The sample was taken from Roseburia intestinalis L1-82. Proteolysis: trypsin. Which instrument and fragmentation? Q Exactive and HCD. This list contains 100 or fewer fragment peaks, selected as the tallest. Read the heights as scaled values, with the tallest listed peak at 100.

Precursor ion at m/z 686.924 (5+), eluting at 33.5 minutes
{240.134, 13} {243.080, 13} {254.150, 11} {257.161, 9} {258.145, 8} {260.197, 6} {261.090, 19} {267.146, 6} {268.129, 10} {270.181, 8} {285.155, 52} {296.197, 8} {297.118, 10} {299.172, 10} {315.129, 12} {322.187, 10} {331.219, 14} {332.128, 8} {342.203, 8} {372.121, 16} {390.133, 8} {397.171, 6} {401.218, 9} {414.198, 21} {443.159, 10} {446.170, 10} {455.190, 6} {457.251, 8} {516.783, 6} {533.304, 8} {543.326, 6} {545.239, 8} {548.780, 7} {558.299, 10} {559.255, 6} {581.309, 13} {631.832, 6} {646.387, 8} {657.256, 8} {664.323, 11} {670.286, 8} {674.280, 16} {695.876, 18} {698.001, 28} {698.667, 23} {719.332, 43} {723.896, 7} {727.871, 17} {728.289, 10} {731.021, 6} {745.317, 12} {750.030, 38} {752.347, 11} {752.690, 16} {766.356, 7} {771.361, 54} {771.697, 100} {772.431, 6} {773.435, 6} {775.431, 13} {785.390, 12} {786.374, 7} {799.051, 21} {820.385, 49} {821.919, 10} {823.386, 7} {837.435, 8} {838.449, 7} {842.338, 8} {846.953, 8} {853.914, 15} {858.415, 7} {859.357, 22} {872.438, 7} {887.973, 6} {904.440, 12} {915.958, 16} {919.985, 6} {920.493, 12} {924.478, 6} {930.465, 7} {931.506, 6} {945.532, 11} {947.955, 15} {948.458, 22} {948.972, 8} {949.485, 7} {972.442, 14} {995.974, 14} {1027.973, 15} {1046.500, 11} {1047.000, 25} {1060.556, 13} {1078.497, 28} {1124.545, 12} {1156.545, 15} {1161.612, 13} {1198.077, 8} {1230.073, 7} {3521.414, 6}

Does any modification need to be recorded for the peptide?
Yes; carbamidomethylation on C14 and oxidation on M23.

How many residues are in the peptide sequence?
30 residues long.

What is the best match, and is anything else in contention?
1) NAVEMEANLFGVTC[Carbamidomethyl]STHDKTEGM[Oxidation]TAFLERR, probability 99%

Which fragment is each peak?
int GVT-18 240.134
a3 257.161
int GVT 258.145
b3-18 267.146
b3-17 268.129
b3 285.155
int EAN-18 297.118
int ANL 299.172
int EAN 315.129
y2 331.219
int MEA 332.128
int EME-18 372.121
int EME 390.133
b4-17 397.171
b4 414.198
int MEAN 446.170
y9-64^2 516.783
b5 545.239
y9^2 548.780
b6-17 657.256
b6 674.280
y12-64^2 695.876
y18^3 719.332
y12^2 727.871
b7-17 728.289
b7 745.317
y20^3 771.361
y20^3 13C 771.697
y6-18 773.435
y13^2 785.390
y21^3 820.385
y14-64^2 821.919
b8-17 842.338
y14^2 853.914
b8 859.357
y15-64^2 872.438
y15^2 904.440
y16-64^2 915.958
y16^2 947.955
y16^2 13C 948.458
b9 972.442
y17-64^2 995.974
y17^2 1027.973
y18-64^2 1046.500
y18-64^2 13C 1047.000
y18^2 1078.497
y20-64^2 1124.545
y20^2 1156.545
y21-64^2 1198.077
y21^2 1230.073

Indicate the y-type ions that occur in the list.
y2, y9, y12, y13, y14, y15, y16, y17, y18, y20 and y21.

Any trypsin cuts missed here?
Missed sites: 2, after K19 and R29.